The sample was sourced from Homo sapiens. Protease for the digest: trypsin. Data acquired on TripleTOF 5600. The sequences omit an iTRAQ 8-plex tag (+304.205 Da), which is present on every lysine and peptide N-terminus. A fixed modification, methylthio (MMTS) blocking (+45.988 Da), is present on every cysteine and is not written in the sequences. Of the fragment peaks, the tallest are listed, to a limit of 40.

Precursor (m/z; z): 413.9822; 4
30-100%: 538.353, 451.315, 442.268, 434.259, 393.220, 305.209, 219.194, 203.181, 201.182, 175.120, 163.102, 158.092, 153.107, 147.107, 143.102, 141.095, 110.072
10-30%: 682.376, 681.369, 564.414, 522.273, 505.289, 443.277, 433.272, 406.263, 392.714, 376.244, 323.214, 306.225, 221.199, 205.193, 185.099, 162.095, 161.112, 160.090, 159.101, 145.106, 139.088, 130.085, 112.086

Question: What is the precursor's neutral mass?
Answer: That works out to 1651.900 Da: (m/z − 1.00728) × 4.

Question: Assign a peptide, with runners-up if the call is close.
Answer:
* HLNDETTSK (98%)

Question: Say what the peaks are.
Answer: 110.072 is immonium H; 392.714 is b4²⁺; 442.268 is b1; 451.315 is y1; 538.353 is y2